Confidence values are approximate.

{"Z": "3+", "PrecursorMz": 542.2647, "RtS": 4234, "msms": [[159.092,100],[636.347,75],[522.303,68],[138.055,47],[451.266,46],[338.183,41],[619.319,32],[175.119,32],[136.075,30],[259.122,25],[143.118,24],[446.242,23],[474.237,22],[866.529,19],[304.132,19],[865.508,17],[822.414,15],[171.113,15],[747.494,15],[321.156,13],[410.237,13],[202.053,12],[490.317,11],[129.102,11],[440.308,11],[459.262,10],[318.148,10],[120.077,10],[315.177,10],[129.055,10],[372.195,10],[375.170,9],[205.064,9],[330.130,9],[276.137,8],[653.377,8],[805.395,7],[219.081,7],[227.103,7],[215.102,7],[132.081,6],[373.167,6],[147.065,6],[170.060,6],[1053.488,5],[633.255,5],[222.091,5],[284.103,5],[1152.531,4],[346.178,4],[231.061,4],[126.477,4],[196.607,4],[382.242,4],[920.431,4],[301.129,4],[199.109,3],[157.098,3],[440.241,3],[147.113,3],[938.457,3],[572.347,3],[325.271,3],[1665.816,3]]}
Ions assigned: 129.102 internal GV-CO; 136.075 Y immonium; 143.118 a2; 157.098 internal GV; 159.092 W immonium; 171.113 b2; 175.119 y1; 205.064 internal M[+15.9949]G; 215.102 internal VD; 231.061 internal DD; 301.129 internal WN; 304.132 internal M[+15.9949]GV; 318.148 b3; 321.156 y2-NH3; 330.130 internal VDD; 338.183 y2; 375.170 b4; 410.237 b5-CH4SO; 446.242 a5; 451.266 y3; 474.237 b5; 522.303 y4; 619.319 y5-NH3; 636.347 y5; 805.395 y6-NH3; 920.431 y7-NH3
Best candidate: GLM[+15.9949]GVVDDWNALYR
ID confidence: 99%
Modified residues: oxidation on M3
Theoretical neutral mass: 1623.7715 Da
Share of listed intensity explained: 65%
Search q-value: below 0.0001
Protein match: S-adenosyl-L-methionine-dependent methyltransferase (SMACR_10536, A0A8S8ZBB9)
Order taken from the database: G1-L2, V6-W9

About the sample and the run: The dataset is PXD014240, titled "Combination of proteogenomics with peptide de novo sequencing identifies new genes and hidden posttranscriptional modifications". The analysed material came from Sordaria macrospora. Sample conditions: strain: R19027 (wild type); genotype: wild type; genome: PRJNA391581; material: mycelium; time: 7 days; medium: BMM liquid medium; method: trypsin digestion, pH 8. Proteolysis was carried out with trypsin.